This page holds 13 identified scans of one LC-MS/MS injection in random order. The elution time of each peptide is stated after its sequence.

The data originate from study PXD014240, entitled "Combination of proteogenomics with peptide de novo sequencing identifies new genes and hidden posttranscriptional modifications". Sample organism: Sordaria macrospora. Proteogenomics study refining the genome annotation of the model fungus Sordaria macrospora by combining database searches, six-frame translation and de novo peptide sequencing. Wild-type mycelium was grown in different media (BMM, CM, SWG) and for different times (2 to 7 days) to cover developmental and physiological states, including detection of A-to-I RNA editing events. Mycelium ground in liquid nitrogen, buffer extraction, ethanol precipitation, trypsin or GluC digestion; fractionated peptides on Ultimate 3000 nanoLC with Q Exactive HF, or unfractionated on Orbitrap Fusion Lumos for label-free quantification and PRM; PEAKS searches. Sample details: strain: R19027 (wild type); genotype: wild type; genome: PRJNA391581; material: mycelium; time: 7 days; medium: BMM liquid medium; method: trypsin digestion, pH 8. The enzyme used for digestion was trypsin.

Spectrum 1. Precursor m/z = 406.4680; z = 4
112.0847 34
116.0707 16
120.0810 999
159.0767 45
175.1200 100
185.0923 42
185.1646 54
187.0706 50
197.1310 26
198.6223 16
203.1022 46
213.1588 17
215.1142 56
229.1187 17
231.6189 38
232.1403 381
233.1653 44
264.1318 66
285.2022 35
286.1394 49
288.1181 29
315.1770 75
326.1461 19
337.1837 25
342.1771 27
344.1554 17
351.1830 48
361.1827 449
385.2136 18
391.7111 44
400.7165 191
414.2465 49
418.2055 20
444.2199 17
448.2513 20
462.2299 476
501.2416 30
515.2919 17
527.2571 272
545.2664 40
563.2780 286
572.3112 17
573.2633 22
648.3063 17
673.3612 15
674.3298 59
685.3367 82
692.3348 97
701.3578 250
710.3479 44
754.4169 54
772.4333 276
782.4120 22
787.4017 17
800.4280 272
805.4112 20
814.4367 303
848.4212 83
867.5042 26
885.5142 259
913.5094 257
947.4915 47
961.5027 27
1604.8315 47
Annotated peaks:
120.08	immonium F
159.08	internal TG
175.12	y1
185.09	internal TT-18
185.16	internal VL-28
187.07	internal GE
198.62	b3-18^2
203.10	internal TT
213.16	internal VL
215.11	y2-17
229.12	internal EV
231.62	y4^2
232.14	y2
285.20	b2
286.14	internal GEV
288.12	internal ETG
342.18	b6-18^2
344.16	y3-17
351.18	b6^2
361.18	y3
391.71	b7-18^2
400.72	b7^2
414.25	b3
444.22	y4-18
448.25	b8-18^2
462.23	y4
515.29	b4
545.27	y5-18
563.28	y5
572.31	b5
673.36	a6
692.33	y6-18
701.36	b6
710.35	y6
772.43	a7
782.41	b7-18
800.43	b7
805.41	y7-18
885.51	a8
913.51	b8
Proposed peptide: RKETGEVLFTTEGR
Confidence: 99%
RT (min): 18.5

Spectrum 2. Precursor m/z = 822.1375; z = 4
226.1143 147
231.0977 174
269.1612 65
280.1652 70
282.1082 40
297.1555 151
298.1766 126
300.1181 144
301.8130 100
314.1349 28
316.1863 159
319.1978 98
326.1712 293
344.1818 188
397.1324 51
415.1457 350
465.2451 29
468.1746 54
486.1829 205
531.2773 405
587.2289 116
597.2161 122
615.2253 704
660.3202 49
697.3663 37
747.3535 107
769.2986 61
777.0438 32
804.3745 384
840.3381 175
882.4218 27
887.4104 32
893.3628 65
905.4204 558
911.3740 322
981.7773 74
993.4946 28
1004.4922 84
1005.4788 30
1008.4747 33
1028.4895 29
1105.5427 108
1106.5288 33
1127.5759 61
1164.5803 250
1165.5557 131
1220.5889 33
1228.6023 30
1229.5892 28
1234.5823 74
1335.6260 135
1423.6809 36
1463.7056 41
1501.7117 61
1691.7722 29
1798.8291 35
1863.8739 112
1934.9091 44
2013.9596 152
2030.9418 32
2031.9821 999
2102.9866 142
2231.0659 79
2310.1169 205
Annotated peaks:
231.10	b2
280.17	internal LPS-18
282.11	internal PSD-18
297.16	internal PGAA
298.18	internal LPS
300.12	internal PSD
314.13	internal SEP
316.19	a3
319.20	y3
326.17	b3-18
344.18	b3
415.15	internal PSDD
465.25	internal PGAAPA
486.18	internal PSDDA
531.28	y5
615.23	internal PSDDAE
660.32	y6
747.35	y7
804.37	y8
887.41	y9-18
905.42	y9
1004.49	y10
1105.54	y11
1164.58	y24^2
1220.59	y25-17^2
1234.58	y12
1335.63	y13
2013.96	y20-18
2031.98	y20
2231.07	y23
2310.12	y24-18
Proposed peptide: (ac)-STLPSDDAEPGAAPATANNKTETVTGSEPDTAK
Confidence: 99%
RT (min): 44.1

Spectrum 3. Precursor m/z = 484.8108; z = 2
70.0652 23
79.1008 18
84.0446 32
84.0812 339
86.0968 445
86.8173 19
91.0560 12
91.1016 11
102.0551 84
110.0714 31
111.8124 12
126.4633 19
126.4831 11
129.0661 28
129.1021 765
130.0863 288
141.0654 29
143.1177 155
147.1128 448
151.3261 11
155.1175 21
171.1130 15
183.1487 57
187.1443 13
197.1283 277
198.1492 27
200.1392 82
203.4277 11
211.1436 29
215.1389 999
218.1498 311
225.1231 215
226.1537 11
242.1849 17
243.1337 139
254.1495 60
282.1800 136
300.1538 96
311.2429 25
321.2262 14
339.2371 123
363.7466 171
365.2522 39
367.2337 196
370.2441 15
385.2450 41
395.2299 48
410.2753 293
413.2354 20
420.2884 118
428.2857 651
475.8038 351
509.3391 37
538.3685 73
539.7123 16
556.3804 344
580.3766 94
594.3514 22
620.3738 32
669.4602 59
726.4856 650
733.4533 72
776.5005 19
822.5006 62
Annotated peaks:
70.07	immonium P
84.04	immonium E-18
84.08	immonium K-17
86.10	immonium L/I
102.06	a1
129.10	y1-18
130.09	y1-17
143.12	internal LG-28
147.11	y1
171.11	internal LG
183.15	internal PI-28
200.14	y2-18
211.14	internal PI
215.14	a2
218.15	y2
225.12	b2-18
226.15	internal KP
242.18	internal IK
243.13	b2
282.18	internal PIA
300.15	b3
339.24	internal IKP
363.75	y7^2
367.23	b7-18^2
385.25	a4
395.23	b4-18
410.28	y4-18
413.24	b4
420.29	y8^2
428.29	y4
475.80	p-18^2
556.38	y5
620.37	b6-18
669.46	y6
726.49	y7
733.45	b7-18
822.50	b8
Proposed peptide: ELGIKPIAK
Confidence: 99%
RT (min): 22.0

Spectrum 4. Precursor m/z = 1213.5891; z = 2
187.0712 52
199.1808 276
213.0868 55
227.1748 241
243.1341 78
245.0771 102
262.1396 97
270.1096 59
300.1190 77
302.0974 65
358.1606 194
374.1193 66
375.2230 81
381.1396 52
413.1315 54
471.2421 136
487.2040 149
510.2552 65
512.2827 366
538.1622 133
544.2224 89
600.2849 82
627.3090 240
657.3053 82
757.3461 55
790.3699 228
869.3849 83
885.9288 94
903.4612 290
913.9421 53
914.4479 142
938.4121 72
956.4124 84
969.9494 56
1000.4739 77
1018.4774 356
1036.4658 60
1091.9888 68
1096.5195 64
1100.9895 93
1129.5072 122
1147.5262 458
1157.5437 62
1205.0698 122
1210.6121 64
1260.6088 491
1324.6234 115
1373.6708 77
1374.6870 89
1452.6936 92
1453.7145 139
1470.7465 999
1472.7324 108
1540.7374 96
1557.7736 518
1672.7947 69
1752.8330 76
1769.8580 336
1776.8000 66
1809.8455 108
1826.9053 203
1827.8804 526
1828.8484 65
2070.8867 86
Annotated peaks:
187.07	internal EG
199.18	a2
213.09	internal PD
227.17	b2
243.13	internal LE
245.08	internal ED
262.14	y2
270.11	internal GPD
300.12	internal PDS
302.10	internal DEG
358.16	internal LED
374.12	internal EDE
375.22	y3
471.24	b4
487.20	internal LEDE
510.26	internal PDSPL
512.28	y4
600.28	b5
627.31	y5
657.31	b6
790.37	y6
869.38	b8
903.46	y7
913.94	y16^2
938.41	b9-18
956.41	b9
969.95	y17-17^2
1000.47	y8-18
1018.48	y8
1091.99	y19-17^2
1129.51	y9-18
1147.53	y9
1205.07	p-17^2
1260.61	y10
1453.71	y12-17
1470.75	y12
1540.74	y13-17
1557.77	y13
1672.79	y14
1752.83	y15-17
1769.86	y15
1809.85	y16-17
Proposed peptide: ILEDEGPDSPLLEDLYDHIDK
Confidence: 99%
RT (min): 83.6

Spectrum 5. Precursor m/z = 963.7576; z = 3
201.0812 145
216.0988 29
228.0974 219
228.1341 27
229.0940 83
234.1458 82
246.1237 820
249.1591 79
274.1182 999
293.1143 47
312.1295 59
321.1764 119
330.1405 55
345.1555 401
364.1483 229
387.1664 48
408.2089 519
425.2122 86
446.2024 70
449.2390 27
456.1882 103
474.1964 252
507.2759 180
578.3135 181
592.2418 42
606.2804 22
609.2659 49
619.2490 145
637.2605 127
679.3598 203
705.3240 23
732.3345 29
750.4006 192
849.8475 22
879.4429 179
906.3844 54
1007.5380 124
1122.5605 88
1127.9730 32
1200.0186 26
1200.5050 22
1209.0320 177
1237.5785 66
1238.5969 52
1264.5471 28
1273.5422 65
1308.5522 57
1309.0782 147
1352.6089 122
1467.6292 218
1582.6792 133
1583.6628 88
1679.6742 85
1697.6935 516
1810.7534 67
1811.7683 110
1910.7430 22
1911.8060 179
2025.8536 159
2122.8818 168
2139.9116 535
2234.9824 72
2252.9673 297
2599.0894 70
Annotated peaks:
216.10	internal NT
228.13	internal IN
229.09	internal NN
234.15	y2
246.12	a2
274.12	b2
293.11	internal EY
312.13	internal NNT-18
321.18	y3
330.14	internal NNT
345.16	b3
364.15	internal AEY
387.17	internal WAE
408.21	y4
446.20	a4
456.19	b4-18
474.20	b4
507.28	y5
578.31	y6
609.27	a5
619.25	b5-18
637.26	b5
679.36	y7
732.33	b6-18
750.40	y8
879.44	y9
1007.54	y10
1122.56	y11
1200.02	y22-17^2
1237.58	y12
1264.55	y23-17^2
1308.55	y24^2
1352.61	y13
1467.63	y14
1582.68	y15
1679.67	y16-18
1697.69	y16
1810.75	y17
1811.77	y17 isotope
1911.81	y18
2025.85	y19
2122.88	y20-17
2139.91	y20
2234.98	y21-18
2252.97	y21
2599.09	y24-17
Proposed peptide: SWAEYINNTIDDDDDDKEATAVSSSK
Confidence: 99%
RT (min): 56.8

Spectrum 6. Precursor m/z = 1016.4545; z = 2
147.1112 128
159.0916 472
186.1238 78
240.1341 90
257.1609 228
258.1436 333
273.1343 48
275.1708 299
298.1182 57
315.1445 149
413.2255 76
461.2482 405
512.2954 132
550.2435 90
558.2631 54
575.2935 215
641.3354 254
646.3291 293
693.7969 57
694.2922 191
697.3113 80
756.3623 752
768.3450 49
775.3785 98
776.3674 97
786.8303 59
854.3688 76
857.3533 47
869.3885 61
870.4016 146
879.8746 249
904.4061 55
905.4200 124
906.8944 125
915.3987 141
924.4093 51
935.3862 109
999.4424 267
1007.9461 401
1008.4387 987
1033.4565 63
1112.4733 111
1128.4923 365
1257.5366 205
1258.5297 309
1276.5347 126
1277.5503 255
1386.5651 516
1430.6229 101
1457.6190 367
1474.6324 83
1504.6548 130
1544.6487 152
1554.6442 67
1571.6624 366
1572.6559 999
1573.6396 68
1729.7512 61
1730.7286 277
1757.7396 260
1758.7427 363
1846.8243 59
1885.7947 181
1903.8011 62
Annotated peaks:
147.11	y1
159.09	immonium W
257.16	y2-18
258.14	y2-17
275.17	y2
315.14	internal WQ
413.23	b3
461.25	y3
512.30	b4
558.26	y4-17
575.29	y4
641.34	b5
646.33	y5
693.80	b11^2
756.36	b6
775.38	y6
870.40	b7
904.41	y7
999.44	b8
1007.95	p-17^2
1033.46	y8
1128.49	b9
1257.54	b10
1258.53	y10-18
1276.53	y10
1386.57	b11
1457.62	b12
1554.64	b13-17
1571.66	b13
1729.75	y14-18
1730.73	y14-17
1757.74	b14
1758.74	b14 isotope
1885.79	b15
Proposed peptide: RQQVEDNEEEEANWQK
Confidence: 99%
RT (min): 15.1

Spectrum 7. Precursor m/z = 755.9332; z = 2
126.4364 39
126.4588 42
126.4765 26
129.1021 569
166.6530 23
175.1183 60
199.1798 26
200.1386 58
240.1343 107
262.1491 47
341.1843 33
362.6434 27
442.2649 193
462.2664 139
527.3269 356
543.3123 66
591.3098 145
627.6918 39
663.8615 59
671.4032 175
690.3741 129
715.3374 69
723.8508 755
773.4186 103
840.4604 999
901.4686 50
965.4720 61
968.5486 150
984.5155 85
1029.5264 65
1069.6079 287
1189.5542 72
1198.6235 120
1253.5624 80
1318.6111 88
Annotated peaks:
175.12	y1
200.14	internal AK
240.13	internal APA
442.26	b4
527.33	y5
543.31	b5
591.31	y11-17^2
663.86	y12^2
671.40	b6
690.37	y13-18^2
840.46	y8
968.55	y9
1069.61	y10
1198.62	y11
Proposed peptide: IAKETKPTDAPALR
Confidence: 99%
RT (min): 9.9

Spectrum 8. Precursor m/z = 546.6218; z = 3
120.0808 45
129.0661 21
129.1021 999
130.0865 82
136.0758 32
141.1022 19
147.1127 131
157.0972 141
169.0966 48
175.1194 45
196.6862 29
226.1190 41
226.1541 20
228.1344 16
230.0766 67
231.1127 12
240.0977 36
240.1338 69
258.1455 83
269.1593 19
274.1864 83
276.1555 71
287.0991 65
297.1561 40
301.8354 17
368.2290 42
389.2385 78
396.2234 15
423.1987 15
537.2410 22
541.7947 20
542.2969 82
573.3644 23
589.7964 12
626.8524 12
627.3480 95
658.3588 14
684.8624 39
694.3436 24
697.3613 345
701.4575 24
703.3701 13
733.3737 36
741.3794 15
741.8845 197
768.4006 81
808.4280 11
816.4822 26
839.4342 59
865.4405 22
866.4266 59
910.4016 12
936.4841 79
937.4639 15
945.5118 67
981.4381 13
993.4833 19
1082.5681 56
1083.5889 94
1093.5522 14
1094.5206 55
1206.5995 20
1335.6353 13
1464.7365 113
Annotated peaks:
129.10	a2
130.09	y1-17
147.11	y1
157.10	b2
230.08	internal ND
258.15	y2-18
276.16	y2
287.10	internal NDG
389.24	y3
423.20	internal DGIH
541.79	y9^2
573.36	y5
626.85	y11^2
701.46	y6
741.38	y13^2
816.48	y7
945.51	y8
1082.57	y9
1464.74	y13-17
Proposed peptide: GVNDGIHEDKAILEK
Confidence: 99%
RT (min): 21.5

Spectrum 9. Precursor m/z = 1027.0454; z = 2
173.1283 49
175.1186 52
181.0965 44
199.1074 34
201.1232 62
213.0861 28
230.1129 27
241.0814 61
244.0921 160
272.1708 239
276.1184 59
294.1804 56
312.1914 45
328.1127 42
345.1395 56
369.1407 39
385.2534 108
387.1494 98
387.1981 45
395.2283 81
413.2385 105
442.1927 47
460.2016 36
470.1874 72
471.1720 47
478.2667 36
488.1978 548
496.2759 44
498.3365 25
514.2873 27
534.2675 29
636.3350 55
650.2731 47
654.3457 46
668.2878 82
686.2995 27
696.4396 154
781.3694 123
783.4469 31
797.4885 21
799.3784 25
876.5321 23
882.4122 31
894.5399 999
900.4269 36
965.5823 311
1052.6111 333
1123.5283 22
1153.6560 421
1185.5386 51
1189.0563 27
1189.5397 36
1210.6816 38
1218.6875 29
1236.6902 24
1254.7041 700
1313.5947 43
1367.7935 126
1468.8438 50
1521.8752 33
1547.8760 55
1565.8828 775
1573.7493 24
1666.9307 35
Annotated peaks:
175.12	y1
181.10	internal TP-18
199.11	internal TP
230.11	internal QT
241.08	b2-18
244.09	internal DQ
272.17	y2
294.18	internal PTL-18
312.19	internal PTL
345.14	internal DQT
369.14	b3-18
385.25	y3
387.15	b3
413.24	internal TPTL
442.19	internal DQTP
460.20	a4
470.19	b4-18
471.17	b4-17
488.20	b4
498.34	y4
514.29	internal PTLTT
668.29	b6-18
686.30	b6
696.44	y6
781.37	b7-18
783.45	y15^2
797.49	y7
799.38	b7
876.53	y8-18
882.41	b8-18
894.54	y8
900.43	b8
965.58	y9
1052.61	y10
1153.66	y11
1236.69	y12-18
1254.70	y12
1367.79	y13
1468.84	y14
1547.88	y15-18
1565.88	y15
1666.93	y16
Proposed peptide: (ac)-TDQTPTLTTSAPTPTLLPR
Confidence: 99%
RT (min): 81.9

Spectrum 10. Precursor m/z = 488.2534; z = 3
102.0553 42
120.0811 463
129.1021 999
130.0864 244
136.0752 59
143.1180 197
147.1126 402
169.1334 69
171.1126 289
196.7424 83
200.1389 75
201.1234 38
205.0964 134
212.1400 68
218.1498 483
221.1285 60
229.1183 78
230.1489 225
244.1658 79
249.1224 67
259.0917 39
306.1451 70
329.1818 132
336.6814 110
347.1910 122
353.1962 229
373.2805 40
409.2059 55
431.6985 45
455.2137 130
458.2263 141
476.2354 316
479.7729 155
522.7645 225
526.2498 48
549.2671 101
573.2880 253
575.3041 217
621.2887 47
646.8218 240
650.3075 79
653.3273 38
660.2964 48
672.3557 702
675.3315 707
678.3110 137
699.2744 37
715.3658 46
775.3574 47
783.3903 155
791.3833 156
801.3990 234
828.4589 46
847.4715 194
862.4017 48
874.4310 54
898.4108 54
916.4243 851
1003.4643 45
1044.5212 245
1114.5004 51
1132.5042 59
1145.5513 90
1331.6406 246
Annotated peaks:
102.06	immonium E
120.08	immonium F
129.10	y1-18
130.09	y1-17
143.12	a2
147.11	y1
171.11	b2
200.14	y2-18
201.12	y2-17
205.10	internal GF
212.14	internal TK-18
218.15	y2
221.13	internal FT-28
229.12	internal VE
230.15	internal TK
249.12	internal FT
259.09	internal EE
306.15	internal GFT
329.18	y3-18
336.68	y6^2
347.19	y3
455.21	internal EPVE
458.23	y4-18
476.24	y4
522.76	y9^2
526.25	internal PVEEA
573.29	y10^2
575.30	y5
646.82	y11^2
650.31	b12-17^2
672.36	y6
675.33	y12^2
783.39	y7-18
801.40	y7
898.41	y8-18
916.42	y8
1044.52	y9
1331.64	y12-18
Proposed peptide: LGFTKDEPVEEAK
Confidence: 99%
RT (min): 24.9

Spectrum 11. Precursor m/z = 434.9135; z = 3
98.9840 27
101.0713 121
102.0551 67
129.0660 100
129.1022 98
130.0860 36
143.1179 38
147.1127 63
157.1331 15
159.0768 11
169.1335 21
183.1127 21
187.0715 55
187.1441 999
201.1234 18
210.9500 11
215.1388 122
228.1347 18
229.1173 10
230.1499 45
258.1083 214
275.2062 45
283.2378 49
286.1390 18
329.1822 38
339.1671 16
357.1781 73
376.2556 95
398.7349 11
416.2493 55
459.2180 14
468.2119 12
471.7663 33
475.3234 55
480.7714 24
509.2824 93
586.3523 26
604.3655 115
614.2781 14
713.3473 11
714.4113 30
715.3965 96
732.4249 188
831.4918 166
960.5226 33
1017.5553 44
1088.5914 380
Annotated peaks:
101.07	immonium Q
102.06	immonium E
129.07	internal AG
129.10	y1-18
130.09	y1-17
147.11	y1
159.08	internal GE-28
183.11	internal VT-18
187.07	internal GE
187.14	a2
201.12	internal VT
215.14	b2
228.13	internal VQ
229.12	internal EV
230.15	internal TK
258.11	internal QE
275.21	y2
286.14	internal GEV
339.17	internal EVQ-18
357.18	internal EVQ
376.26	y3
416.25	y7^2
471.77	y8-18^2
475.32	y4
480.77	y8^2
509.28	y9^2
586.35	y5-18
604.37	y5
714.41	y6-18
715.40	y6-17
732.42	y6
831.49	y7
1017.56	y9
1088.59	y10
Proposed peptide: TIAGEVQEVTKK
Confidence: 99%
RT (min): 21.6

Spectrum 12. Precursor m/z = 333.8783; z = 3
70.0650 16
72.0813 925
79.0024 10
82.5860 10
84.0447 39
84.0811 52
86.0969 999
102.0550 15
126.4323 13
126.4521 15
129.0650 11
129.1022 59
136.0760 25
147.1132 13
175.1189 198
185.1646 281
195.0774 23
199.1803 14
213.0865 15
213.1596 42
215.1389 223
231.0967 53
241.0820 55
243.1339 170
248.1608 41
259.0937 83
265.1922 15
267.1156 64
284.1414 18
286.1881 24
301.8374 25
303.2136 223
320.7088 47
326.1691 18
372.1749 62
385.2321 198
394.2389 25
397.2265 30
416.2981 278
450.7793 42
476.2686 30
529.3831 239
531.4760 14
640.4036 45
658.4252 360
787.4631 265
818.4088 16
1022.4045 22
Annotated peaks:
72.08	immonium V
84.04	immonium E-18
84.08	immonium K-17
86.10	immonium L/I
102.06	immonium E
175.12	y1
185.16	a2
213.16	b2
215.14	internal IE-28
231.10	internal EE-28
241.08	internal EE-18
243.13	internal IE
259.09	internal EE
265.19	y4^2
286.19	y2-17
303.21	y2
320.71	y5-18^2
372.17	internal IEE
385.23	y6-18^2
394.24	y6^2
416.30	y3
450.78	y7^2
529.38	y4
658.43	y5
787.46	y6
Proposed peptide: VIEEIIKR
Confidence: 95%
RT (min): 24.2

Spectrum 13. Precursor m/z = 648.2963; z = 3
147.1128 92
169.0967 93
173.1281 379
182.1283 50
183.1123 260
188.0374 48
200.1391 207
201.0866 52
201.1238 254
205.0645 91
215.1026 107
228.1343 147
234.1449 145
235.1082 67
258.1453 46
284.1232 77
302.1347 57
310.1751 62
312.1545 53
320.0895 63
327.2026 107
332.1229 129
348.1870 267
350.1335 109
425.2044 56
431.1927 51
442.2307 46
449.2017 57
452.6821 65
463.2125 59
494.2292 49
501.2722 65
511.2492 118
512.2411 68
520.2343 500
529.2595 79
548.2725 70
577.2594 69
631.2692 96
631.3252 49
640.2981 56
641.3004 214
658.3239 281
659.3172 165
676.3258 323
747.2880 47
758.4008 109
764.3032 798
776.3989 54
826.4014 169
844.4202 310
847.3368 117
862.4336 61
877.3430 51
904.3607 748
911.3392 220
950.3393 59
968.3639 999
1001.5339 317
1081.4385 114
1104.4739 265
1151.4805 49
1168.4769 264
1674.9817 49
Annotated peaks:
147.11	y1
173.13	internal SL-28
183.11	internal SL-18
200.14	a2
201.12	internal SL
205.06	internal GM(ox)
215.10	internal VD
228.13	b2
234.14	y2
235.11	internal SF
258.15	internal SLG
284.12	internal VDS-18
302.13	internal VDS
310.18	b3-17
320.09	internal GM(ox)D
327.20	b3
332.12	internal DSF-18
348.19	y3
350.13	internal DSF
425.20	b4-17
442.23	b4
449.20	internal VDSF
463.21	y4
511.25	b5-18
512.24	b5-17
520.23	y5
529.26	b5
631.27	y6-18
658.32	b6-18
676.33	b6
747.29	y7-17
764.30	y7
844.42	b8-18
847.34	y8-64
862.43	b8
904.36	y9-64
911.34	y8
950.34	y9-18
968.36	y9
1081.44	y10
1104.47	y11-64
1168.48	y11
Proposed peptide: QVVDSFVSLGM(ox)DEGDNSK
Confidence: 99%
RT (min): 55.7